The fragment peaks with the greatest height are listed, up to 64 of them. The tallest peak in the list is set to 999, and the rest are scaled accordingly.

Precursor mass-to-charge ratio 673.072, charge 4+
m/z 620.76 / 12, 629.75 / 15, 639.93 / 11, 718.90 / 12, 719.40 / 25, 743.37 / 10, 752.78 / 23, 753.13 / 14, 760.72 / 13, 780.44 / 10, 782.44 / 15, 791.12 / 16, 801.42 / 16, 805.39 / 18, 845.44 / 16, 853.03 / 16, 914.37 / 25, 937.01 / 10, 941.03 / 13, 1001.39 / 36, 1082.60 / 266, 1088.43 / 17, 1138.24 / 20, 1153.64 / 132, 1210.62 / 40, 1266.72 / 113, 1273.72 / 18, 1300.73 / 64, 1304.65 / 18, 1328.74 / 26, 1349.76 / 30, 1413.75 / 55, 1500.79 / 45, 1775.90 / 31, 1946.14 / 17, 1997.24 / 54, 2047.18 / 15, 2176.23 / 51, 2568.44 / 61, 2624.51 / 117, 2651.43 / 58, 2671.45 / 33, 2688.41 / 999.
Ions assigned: 1082.60 is y11, 1153.64 is y12, 1266.72 is y13, 1500.79 is y15, 801.42 is y16 2+, 1775.90 is y18, 1001.39 is b10, 1088.43 is b11, 1349.76 is y14-CH4SO, 629.75 is b13-H2O 2+
First choice: (ac)-SM(ox)DAAAHTASSTSM(ox)LAPSVSLRPGGGR (confidence 0.90)
Elemental formula: C108H181N35O41S2
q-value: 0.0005
Order not shown by the fragments: S1-A9, S13-M14, P17-R27

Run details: Sample: Physcomitrium patens. Proteins were subjected to digestion with trypsin. The instrument used was LTQ Orbitrap Velos.